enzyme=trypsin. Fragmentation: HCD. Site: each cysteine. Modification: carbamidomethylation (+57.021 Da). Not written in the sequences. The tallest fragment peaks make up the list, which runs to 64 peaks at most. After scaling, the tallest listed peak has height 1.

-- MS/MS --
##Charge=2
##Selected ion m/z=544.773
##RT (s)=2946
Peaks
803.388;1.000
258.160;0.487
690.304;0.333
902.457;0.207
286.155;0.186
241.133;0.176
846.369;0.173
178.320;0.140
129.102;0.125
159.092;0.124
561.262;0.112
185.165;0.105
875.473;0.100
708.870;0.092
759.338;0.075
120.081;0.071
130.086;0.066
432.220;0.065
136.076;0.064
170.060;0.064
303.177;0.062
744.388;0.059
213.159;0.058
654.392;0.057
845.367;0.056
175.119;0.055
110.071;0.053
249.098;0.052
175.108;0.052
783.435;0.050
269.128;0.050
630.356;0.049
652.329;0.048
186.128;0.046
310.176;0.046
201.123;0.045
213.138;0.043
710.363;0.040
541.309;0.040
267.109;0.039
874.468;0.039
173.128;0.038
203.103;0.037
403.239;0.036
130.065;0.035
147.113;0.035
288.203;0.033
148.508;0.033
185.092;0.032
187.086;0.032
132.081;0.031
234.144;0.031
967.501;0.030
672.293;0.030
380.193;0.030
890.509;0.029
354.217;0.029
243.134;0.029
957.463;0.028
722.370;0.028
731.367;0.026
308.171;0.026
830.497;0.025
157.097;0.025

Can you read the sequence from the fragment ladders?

Neutral mass 1087.531 Da (precursor m/z 544.773, 2+).

y ions, from the C-terminus, starting at water plus a proton (19.018):
y1 175.119: +156.101 = R
y(n) 303.177: +128.058 = a gap (could be Q, or A + G, in either order)
y(n) 432.220: +129.043 = E
y(n) 561.262: +129.042 = E
y(n) 690.304: +129.042 = E
y(n) 803.388: +113.084 = L/I
y(n) 902.457: +99.069 = V
MH+ exceeds the last y ion by 186.08, corresponding to W

Reading, N- to C-terminus: WVLEEE(128.058 Da)R (unresolved stretches are given as masses). L stands for leucine or isoleucine, which have the same mass.

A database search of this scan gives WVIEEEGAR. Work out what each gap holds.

128.058: GA, 128.059 by calculation
The peptide's calculated mass is 1087.530 Da.

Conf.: almost certain
Peak labels: 159.09: imm. W, 175.12: y1, 185.17: int. VI-CO, 213.16: int. VI, 243.13: int. IE, 258.16: a2, 286.16: b2, 303.18: y3, 432.22: y4, 561.26: y5, 672.29: y6-H2O, 690.30: y6, 803.39: y7, 902.46: y8